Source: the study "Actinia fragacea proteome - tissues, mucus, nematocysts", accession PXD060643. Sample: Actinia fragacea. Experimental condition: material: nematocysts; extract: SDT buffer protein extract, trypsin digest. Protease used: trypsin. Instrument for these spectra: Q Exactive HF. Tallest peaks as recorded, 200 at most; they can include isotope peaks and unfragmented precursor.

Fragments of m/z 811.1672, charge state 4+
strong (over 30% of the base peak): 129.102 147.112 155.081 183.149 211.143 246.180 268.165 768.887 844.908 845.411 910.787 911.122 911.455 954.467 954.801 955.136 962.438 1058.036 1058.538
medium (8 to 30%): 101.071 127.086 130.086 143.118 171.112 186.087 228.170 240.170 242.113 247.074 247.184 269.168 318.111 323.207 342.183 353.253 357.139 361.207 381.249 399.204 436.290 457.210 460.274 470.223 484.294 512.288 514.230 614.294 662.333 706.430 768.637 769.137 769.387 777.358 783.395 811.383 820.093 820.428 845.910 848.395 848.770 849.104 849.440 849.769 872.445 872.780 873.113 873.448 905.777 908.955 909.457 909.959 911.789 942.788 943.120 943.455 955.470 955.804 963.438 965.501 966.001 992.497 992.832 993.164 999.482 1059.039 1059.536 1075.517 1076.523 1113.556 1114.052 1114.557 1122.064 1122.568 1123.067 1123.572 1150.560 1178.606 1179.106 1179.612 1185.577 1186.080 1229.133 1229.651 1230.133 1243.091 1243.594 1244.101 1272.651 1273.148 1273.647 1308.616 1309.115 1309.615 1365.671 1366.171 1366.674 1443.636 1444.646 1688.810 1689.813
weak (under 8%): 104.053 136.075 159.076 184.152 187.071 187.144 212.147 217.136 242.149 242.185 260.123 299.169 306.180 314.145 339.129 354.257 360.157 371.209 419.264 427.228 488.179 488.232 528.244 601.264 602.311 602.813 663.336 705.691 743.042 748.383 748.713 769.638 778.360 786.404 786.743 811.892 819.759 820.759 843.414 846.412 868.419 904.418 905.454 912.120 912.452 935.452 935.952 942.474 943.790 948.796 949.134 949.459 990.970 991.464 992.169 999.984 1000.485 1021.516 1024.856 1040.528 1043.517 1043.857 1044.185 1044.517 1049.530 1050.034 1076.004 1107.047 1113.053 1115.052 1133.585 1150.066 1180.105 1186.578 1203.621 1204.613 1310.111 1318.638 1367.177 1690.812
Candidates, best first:
- IGPLMDASTIQGQIKPC(cam)LDKLNADSDVDVK [0.99]
Modified residues: carbamidomethylation on C17
Theoretical neutral mass: 3240.6370 Da
Share of listed intensity explained: 81%
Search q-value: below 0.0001
Protein match: Serine/threonine-protein phosphatase 2A 65 kDa regulatory subunit A alpha isoform-like (LOC116298252, A0A6P8IC47)
Neutral mass: 3240.640 Da
Residues whose order the peaks leave open: G12-Q13, P16-L18, S25-D26
What each peak is: 101.071 -> immonium Q | 104.053 -> immonium M | 127.086 -> GP-CO internal | 129.102 -> y1-H2O+ | 130.086 -> y1-NH3+ | 143.118 -> a2+ | 147.112 -> y1+ | 155.081 -> GP internal | 159.076 -> AS internal | 171.112 -> b2+ | 183.149 -> PL-CO internal | 184.152 -> PL-CO internal isotope | 186.087 -> QG internal | 187.071 -> DA internal | 211.143 -> PL internal | 212.147 -> PL internal isotope | 228.170 -> y2-H2O+ | 240.170 -> a3+ | 242.113 -> AST-H2O internal | 242.149 -> IQ internal | 242.185 -> IK internal | 246.180 -> y2+ | 247.074 -> MD internal | 247.184 -> y2+ isotope | 260.123 -> AST internal | 268.165 -> b3+ | 269.168 -> b3+ isotope | 299.169 -> IQG internal | 314.145 -> QGQ internal | 318.111 -> MDA internal | 342.183 -> PLM internal | 353.253 -> a4+ | 354.257 -> a4+ isotope | 360.157 -> LMD internal | 361.207 -> y3+ | 381.249 -> b4+ | 399.204 -> GPLM internal | 427.228 -> IQGQ internal | 457.210 -> PLMD internal | 460.274 -> y4+ | 484.294 -> a5+ | 512.288 -> b5+ | 528.244 -> PLMDA internal | 602.311 -> y11++ | 602.813 -> y11++ isotope | 614.294 -> PC(cam)LDK internal | 662.333 -> y6+ | 663.336 -> y6+ isotope | 705.691 -> y19+++ | 748.383 -> y20+++ | 748.713 -> y20+++ isotope | 768.637 -> y28++++ | 768.887 -> y28++++ isotope | 769.137 -> y28++++ 2nd isotope | 769.387 -> y28++++ 3rd isotope | 777.358 -> y7+ | 778.360 -> y7+ isotope | 819.759 -> y22+++ | 820.093 -> y22+++ isotope | 820.428 -> y22+++ 2nd isotope | 820.759 -> y22+++ 3rd isotope | 844.908 -> y15++ | 845.411 -> y15++ isotope | 845.910 -> y15++ 2nd isotope | 846.412 -> y15++ 3rd isotope | 848.395 -> y8+ | 848.770 -> y23+++ | 849.104 -> y23+++ isotope | 849.440 -> y23+++ 2nd isotope | 849.769 -> y23+++ 3rd isotope | 868.419 -> b9-H2O+ | 872.445 -> y24+++ | 872.780 -> y24+++ isotope | 873.113 -> y24+++ 2nd isotope | 873.448 -> y24+++ 3rd isotope | 908.955 -> y16++ | 909.457 -> y16++ isotope | 909.959 -> y16++ 2nd isotope | 910.787 -> y25+++ | 911.122 -> y25+++ isotope | 911.455 -> y25+++ 2nd isotope | 911.789 -> y25+++ 3rd isotope | 954.467 -> y26+++ | 954.801 -> y26+++ isotope | 955.136 -> y26+++ 2nd isotope | 955.470 -> y26+++ 3rd isotope | 962.438 -> y9+ | 963.438 -> y9+ isotope | 965.501 -> y17++ | 966.001 -> y17++ isotope | 992.169 -> y27+++ | 992.497 -> y27+++ isotope | 992.832 -> y27+++ 2nd isotope | 993.164 -> y27+++ 3rd isotope | 999.482 -> b28+++ | 1043.517 -> y29+++ | 1043.857 -> y29+++ isotope | 1044.185 -> y29+++ 2nd isotope | 1044.517 -> y29+++ 3rd isotope | 1049.530 -> y19-NH3++ | 1050.034 -> y19-NH3++ isotope | 1058.036 -> y19++ | 1058.538 -> y19++ isotope | 1059.039 -> y19++ 2nd isotope | 1059.536 -> y19++ 3rd isotope | 1075.517 -> y10+ | 1076.523 -> y10+ isotope | 1113.053 -> y20-H2O++ | 1113.556 -> y20-NH3++ | 1114.052 -> y20-NH3++ isotope | 1114.557 -> y20-NH3++ 2nd isotope | 1115.052 -> y20-NH3++ 3rd isotope | 1122.064 -> y20++ | 1122.568 -> y20++ isotope | 1123.067 -> y20++ 2nd isotope | 1123.572 -> y20++ 3rd isotope | 1178.606 -> y21++ | 1179.106 -> y21++ isotope | 1179.612 -> y21++ 2nd isotope | 1180.105 -> y21++ 3rd isotope | 1203.621 -> y11+ | 1229.133 -> y22++ | 1272.651 -> y23++ | 1273.148 -> y23++ isotope | 1273.647 -> y23++ 2nd isotope | 1318.638 -> y12+ | 1365.671 -> y25++ | 1366.171 -> y25++ isotope | 1366.674 -> y25++ 2nd isotope | 1367.177 -> y25++ 3rd isotope | 1688.810 -> y15+ | 1689.813 -> y15+ isotope | 1690.812 -> y15+ 2nd isotope